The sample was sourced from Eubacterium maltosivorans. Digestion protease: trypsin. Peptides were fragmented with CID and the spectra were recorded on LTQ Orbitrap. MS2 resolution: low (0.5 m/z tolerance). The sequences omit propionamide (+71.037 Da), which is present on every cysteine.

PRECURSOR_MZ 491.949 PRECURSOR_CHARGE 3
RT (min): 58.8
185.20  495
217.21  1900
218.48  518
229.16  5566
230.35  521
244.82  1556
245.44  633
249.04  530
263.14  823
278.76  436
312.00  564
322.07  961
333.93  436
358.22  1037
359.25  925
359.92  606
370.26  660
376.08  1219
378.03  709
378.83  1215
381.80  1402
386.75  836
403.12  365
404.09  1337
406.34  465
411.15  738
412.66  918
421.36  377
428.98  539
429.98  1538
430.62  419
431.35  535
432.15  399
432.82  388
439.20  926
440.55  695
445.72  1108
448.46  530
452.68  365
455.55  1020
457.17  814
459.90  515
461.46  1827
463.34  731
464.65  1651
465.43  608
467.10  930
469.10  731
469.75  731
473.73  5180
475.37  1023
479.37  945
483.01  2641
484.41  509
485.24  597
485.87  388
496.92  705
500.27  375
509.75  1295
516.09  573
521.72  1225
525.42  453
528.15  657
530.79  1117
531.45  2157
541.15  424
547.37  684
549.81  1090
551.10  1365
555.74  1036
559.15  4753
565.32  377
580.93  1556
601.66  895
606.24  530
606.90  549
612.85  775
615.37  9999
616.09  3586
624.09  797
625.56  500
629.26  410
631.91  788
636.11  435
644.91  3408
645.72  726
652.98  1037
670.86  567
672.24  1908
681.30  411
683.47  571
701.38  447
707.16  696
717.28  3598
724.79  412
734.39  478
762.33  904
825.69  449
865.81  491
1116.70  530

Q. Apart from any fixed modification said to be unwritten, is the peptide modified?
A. Nope.

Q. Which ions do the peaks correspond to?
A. 229.16: y2-NH3; 358.22: b3; 473.73: y9++; 530.79: y10++; 559.15: y11++; 629.26: b6; 672.24: y13++; 717.28: y7; 1116.70: y11

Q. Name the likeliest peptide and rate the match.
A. MLLGLTKPTSGEVK (98%)

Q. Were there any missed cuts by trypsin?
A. None were missed.

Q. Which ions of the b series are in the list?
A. b3 and b6.

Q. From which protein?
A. ABC transporter ATP-binding protein (CPZ25_019670, A0A4P9CES2), residues 51 to 64.